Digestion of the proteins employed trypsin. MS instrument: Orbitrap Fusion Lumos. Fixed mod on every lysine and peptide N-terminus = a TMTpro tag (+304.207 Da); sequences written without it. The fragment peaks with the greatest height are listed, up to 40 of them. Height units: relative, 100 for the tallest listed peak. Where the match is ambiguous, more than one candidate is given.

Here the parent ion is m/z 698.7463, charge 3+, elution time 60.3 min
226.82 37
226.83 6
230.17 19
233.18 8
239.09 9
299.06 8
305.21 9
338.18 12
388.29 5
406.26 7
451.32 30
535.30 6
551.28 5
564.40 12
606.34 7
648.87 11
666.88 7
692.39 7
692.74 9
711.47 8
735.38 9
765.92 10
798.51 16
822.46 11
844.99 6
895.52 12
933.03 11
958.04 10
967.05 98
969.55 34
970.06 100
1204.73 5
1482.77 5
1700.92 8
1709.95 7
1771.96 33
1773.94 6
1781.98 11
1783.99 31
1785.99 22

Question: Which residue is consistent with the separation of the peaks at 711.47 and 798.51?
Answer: Gap of 87.04 observed, consistent with residue mass 87.03 for serine (S).

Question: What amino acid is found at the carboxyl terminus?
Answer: That is lysine (K).

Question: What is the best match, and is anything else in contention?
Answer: TEAEKESFLK
Confidence: 0.99
Runners-up: nothing close

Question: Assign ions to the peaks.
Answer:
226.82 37 ?
226.83 6 ?
230.17 19 ?
233.18 8 ?
239.09 9 ?
299.06 8 ?
305.21 9 tag ion
338.18 12 ?
388.29 5 ?
406.26 7 b1
451.32 30 y1
535.30 6 b2
551.28 5 ?
564.40 12 y2
606.34 7 b3
648.87 11 b6++
666.88 7 ?
692.39 7 b7++
692.74 9 precursor-H2O+++
711.47 8 y3
735.38 9 b4
765.92 10 b8++
798.51 16 y4
822.46 11 b9++
844.99 6 y9++
895.52 12 ?
933.03 11 ?
958.04 10 ?
967.05 98 ?
969.55 34 ?
970.06 100 ?
1204.73 5 ?
1482.77 5 ?
1700.92 8 ?
1709.95 7 ?
1771.96 33 ?
1773.94 6 ?
1781.98 11 ?
1783.99 31 ?
1785.99 22 ?

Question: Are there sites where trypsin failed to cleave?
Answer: 1 altogether: after K5.

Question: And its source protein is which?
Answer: Uncharacterized protein (Bd2429, Q6MKG4), residues 161 to 170.

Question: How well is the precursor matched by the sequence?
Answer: Error in ppm: -0.9 (calculated m/z 698.7469).